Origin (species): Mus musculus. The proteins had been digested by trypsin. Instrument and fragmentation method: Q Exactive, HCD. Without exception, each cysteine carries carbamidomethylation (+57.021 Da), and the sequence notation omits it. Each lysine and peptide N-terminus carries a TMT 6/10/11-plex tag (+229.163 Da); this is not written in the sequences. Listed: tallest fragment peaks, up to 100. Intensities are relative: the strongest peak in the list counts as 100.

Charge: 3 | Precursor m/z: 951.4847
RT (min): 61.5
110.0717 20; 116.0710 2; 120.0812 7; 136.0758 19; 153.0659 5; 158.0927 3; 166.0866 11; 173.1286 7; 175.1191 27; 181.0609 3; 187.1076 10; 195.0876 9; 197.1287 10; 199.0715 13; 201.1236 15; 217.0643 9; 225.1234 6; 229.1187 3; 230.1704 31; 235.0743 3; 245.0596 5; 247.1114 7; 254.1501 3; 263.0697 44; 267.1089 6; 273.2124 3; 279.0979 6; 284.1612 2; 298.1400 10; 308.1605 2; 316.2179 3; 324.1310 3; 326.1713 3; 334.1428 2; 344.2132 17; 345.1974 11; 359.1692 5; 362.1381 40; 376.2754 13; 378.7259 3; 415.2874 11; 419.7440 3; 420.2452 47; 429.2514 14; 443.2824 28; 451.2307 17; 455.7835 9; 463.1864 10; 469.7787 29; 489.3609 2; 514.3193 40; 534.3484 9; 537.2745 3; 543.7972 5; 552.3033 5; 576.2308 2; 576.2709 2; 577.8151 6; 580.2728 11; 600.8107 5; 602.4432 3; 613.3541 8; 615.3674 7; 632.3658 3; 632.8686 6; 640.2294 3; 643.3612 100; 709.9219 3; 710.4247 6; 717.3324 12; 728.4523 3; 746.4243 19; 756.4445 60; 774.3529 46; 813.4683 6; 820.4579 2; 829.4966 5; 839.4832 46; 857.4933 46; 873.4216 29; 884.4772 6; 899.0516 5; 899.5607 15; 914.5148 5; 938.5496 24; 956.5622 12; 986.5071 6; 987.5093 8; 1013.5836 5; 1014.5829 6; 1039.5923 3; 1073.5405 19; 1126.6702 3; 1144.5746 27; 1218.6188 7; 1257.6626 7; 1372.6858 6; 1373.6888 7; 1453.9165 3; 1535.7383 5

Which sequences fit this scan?
  NVAELTVM[Oxidation]DVYDIASLVGHEFER, secure

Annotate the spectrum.
175.1191,y1 +R
451.2307,y3 +FE
580.2728,y4 +E
717.3324,y5 +H
359.1692,y5++
774.3529,y6 +G
873.4216,y7 +V
986.5071,y8 +L
1073.5405,y9 +S
537.2745,y9++
1144.5746,y10 +A
1257.6626,y11 +I
1372.6858,y12 +D
1535.7383,y13 +Y
344.2132,b1 +N
443.2824,b2 +V
514.3193,b3 +A
643.3612,b4 +E
756.4445,b5 +L
857.4933,b6 +T
956.5622,b7 +V
1218.6188,b9 +M[Oxidation]D
158.0927,y1-NH3
839.4832,b6-H2O
938.5496,b7-H2O
1039.5923,b8-CH4SO
316.2179,a1
415.2874,a2
615.3674,a4
728.4523,a5
829.4966,a6
173.1286,TV-CO internal
195.0876,GH internal
201.1236,TV internal
229.1187,DI internal
235.0743,M[Oxidation]D-CO internal
247.1114,VM[Oxidation] internal
263.0697,M[Oxidation]D internal
267.1089,HE internal
279.0979,YD internal
324.1310,GHE internal
362.1381,VM[Oxidation]D internal
463.1864,TVM[Oxidation]D internal
110.0717,immonium H
120.0812,immonium F
136.0758,immonium Y
230.1704,tag ion
987.5093,y8 13C
1373.6888,y12 13C

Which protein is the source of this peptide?
RILP-like protein 1 (Rilpl1, Q9JJC6), residues 18 to 40.